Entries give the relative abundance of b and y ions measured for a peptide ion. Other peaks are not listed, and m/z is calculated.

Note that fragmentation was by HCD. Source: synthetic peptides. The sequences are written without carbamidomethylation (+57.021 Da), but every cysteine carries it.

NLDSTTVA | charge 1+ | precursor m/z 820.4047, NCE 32
```
189.123:0.07 "y2+";
228.134:1.00 "b2+";
290.171:0.02 "y3+";
343.161:0.45 "b3+";
391.219:0.02 "y4+";
430.193:0.23 "b4+";
531.241:0.04 "b5+";
632.289:0.09 "b6+";
731.357:0.04 "b7+"
```

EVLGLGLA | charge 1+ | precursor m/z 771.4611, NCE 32
```
203.139:0.23 "y2+";
229.118:0.69 "b2+";
260.160:0.26 "y3+";
342.202:0.19 "b3+";
373.245:0.10 "y4+";
399.224:1.00 "b4+";
430.266:0.16 "y5+";
512.308:0.20 "b5+";
543.350:0.23 "y6+";
569.329:0.51 "b6+";
682.413:0.09 "b7+"
```

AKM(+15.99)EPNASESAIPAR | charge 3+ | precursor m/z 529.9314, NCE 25
```
172.108:0.08 "y3++";
175.119:0.04 "y1+";
200.139:0.05 "b2+";
228.650:0.05 "y4++";
307.685:0.06 "y6++";
343.209:1.00 "y3+";
344.160:0.05 "b6++";
372.206:0.02 "y7++";
379.679:0.15 "b7++";
415.722:0.03 "y8++";
423.195:0.16 "b8++";
456.293:0.48 "y4+";
476.217:0.11 "b4+";
487.716:0.15 "b9++";
527.330:0.44 "y5+";
531.232:0.15 "b10++";
556.788:0.08 "y11++";
566.751:0.14 "b11++";
614.362:0.88 "y6+";
623.293:0.07 "b12++";
687.313:0.11 "b6+";
694.827:0.04 "y13++";
743.405:0.36 "y7+";
758.350:0.17 "b7+";
830.437:0.16 "y8+";
845.382:0.10 "b8+";
901.474:0.03 "y9+";
974.425:0.09 "b9+";
1061.457:0.02 "b10+";
1132.494:0.10 "b11+"
```

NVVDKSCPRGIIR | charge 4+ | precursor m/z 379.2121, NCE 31
```
175.119:0.10 "y1+";
214.119:0.03 "b2+";
288.203:0.01 "y2+";
356.235:0.15 "y6++";
362.878:0.03 "y9+++";
401.221:0.08 "y10+++";
434.243:0.06 "y11+++";
436.250:0.14 "y7++";
447.243:0.02 "b12+++";
458.309:0.03 "y4+";
479.766:1.00 "y8++";
543.814:0.13 "y9++";
601.327:0.34 "y10++";
650.861:0.08 "y11++"
```

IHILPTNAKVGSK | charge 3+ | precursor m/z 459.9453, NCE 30
```
147.113:0.11 "y1+";
234.145:0.03 "y2+";
251.150:0.79 "b2+";
259.668:0.03 "y5++";
287.689:0.03 "b5++";
291.166:0.11 "y3+";
295.187:0.03 "y6++";
352.208:0.04 "y7++";
364.234:0.43 "b3+";
390.235:0.22 "y4+";
395.235:0.02 "b7++";
402.732:0.05 "y8++";
451.259:1.00 "y9++";
477.318:0.24 "b4+";
507.801:0.26 "y10++";
518.330:0.15 "y5+";
564.343:0.09 "y11++";
574.371:0.02 "b5+";
589.367:0.18 "y6+";
632.872:0.04 "y12++";
675.419:0.03 "b6+";
703.410:0.20 "y7+";
789.462:0.03 "b7+";
804.457:0.15 "y8+";
860.499:0.03 "b8+";
901.510:0.41 "y9+";
1014.594:0.04 "y10+"
```

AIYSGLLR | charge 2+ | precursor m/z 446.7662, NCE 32
```
175.119:0.23 "y1+";
185.128:0.13 "b2+";
288.203:0.03 "y2+";
458.309:0.17 "y4+";
545.341:0.47 "y5+";
708.404:1.00 "y6+";
821.488:0.02 "y7+"
```

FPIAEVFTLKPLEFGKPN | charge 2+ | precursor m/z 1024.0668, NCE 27
```
230.114:0.31 "y2+";
245.128:0.17 "b2+";
358.213:0.19 "b3+";
415.230:0.11 "y4+";
429.250:0.15 "b4+";
558.292:0.27 "b5+";
562.298:0.15 "y5+";
657.361:0.38 "b6+";
691.341:0.06 "y6+";
695.890:0.04 "y12++";
745.424:0.03 "y13++";
804.429:0.17 "b7+";
809.946:0.03 "y14++";
816.955:0.05 "b14++";
845.466:0.19 "y15++";
901.478:0.40 "y8+";
902.006:0.06 "y16++";
905.477:0.07 "b8+";
909.514:1.00 "b16++";
950.533:0.22 "y17++";
958.040:0.10 "b17++";
1018.561:0.18 "b9+";
1029.573:0.25 "y9+";
1142.657:0.11 "y10+";
1146.656:0.13 "b10+";
1243.704:0.19 "y11+";
1356.793:0.04 "b12+";
1390.773:0.26 "y12+";
1485.835:0.09 "b13+";
1489.841:0.11 "y13+";
1618.884:0.06 "y14+";
1632.904:0.04 "b14+";
1689.925:0.09 "y15+";
1803.005:0.03 "y16+";
1818.020:0.07 "b16+"
```

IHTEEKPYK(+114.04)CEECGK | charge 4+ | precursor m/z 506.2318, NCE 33
```
147.113:0.11 "y1+";
204.134:0.27 "y2+";
251.150:1.00 "b2+";
352.198:0.14 "b3+";
364.165:0.49 "y3+";
369.693:0.03 "b6++";
391.644:0.06 "y6++";
428.850:0.06 "y9+++";
481.241:0.14 "b4+";
493.208:0.38 "y4+";
499.751:0.07 "b8++";
512.713:0.08 "y7++";
553.587:0.05 "b12+++";
591.259:0.10 "y13+++";
594.245:0.08 "y8++";
610.283:0.30 "b5+";
622.250:0.31 "y5+";
636.945:0.47 "y14+++";
642.771:0.54 "y9++";
706.818:0.06 "y10++";
738.378:0.11 "b6+";
771.340:0.14 "y11++";
782.281:0.43 "y6+";
829.878:0.21 "b12++";
835.861:0.09 "y12++";
886.385:0.08 "y13++";
1024.419:0.08 "y7+";
1187.482:0.04 "y8+";
1284.535:0.08 "y9+"
```

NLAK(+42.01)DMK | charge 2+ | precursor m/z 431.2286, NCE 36
```
147.113:0.55 "y1+";
228.134:0.21 "b2+";
278.153:0.98 "y2+";
282.147:0.08 "y4++";
299.171:0.08 "b3+";
358.176:0.07 "b6++";
393.180:0.45 "y3+";
563.286:0.48 "y4+";
634.323:1.00 "y5+";
747.407:0.09 "y6+"
```

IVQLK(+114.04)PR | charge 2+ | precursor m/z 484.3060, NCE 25
```
175.119:0.01 "y1+";
213.160:0.34 "b2+";
272.172:0.31 "y2+";
314.200:0.01 "y4++";
341.218:0.27 "b3+";
378.230:0.31 "y5++";
427.764:0.22 "y6++";
454.302:0.04 "b4+";
514.310:0.28 "y3+";
627.394:0.49 "y4+";
696.440:0.09 "b5+";
755.452:1.00 "y5+";
854.521:0.10 "y6+"
```

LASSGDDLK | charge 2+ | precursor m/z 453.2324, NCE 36
```
147.113:0.75 "y1+";
185.128:0.62 "b2+";
260.197:1.00 "y2+";
375.224:0.30 "y3+";
490.251:0.08 "y4+";
547.272:0.31 "y5+";
634.304:0.31 "y6+";
721.336:0.91 "y7+";
792.373:0.48 "y8+"
```

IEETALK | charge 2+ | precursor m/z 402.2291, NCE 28
```
147.113:0.08 "y1+";
243.134:0.21 "b2+";
260.197:0.09 "y2+";
331.234:0.06 "y3+";
372.177:0.01 "b3+";
432.282:0.12 "y4+";
544.261:0.04 "b5+";
561.324:0.61 "y5+";
690.367:1.00 "y6+"
```

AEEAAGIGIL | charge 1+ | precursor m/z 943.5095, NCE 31
```
132.102:0.03 "y1+";
201.087:0.63 "b2+";
245.186:0.09 "y2+";
302.207:0.09 "y3+";
330.130:0.81 "b3+";
401.167:0.52 "b4+";
415.292:0.04 "y4+";
472.204:0.22 "b5+";
472.313:0.03 "y5+";
529.225:1.00 "b6+";
543.350:0.04 "y6+";
642.309:0.26 "b7+";
699.331:0.53 "b8+";
812.415:0.08 "b9+"
```

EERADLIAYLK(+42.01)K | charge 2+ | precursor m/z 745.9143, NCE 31
```
147.113:0.30 "y1+";
317.218:1.00 "y2+";
414.217:0.04 "b7++";
415.194:0.05 "b3+";
430.302:0.30 "y3+";
449.735:0.10 "b8++";
486.231:0.02 "b4+";
531.267:0.03 "b9++";
593.366:0.18 "y4+";
601.258:0.26 "b5+";
616.872:0.08 "y10++";
664.403:0.20 "y5+";
672.862:0.02 "b11++";
681.393:0.30 "y11++";
714.342:0.16 "b6+";
777.487:0.05 "y6+";
827.426:0.25 "b7+";
890.571:0.10 "y7+";
898.463:0.63 "b8+";
1005.598:0.04 "y8+";
1061.526:0.76 "b9+";
1076.635:0.04 "y9+";
1174.610:0.76 "b10+";
1344.716:0.40 "b11+"
```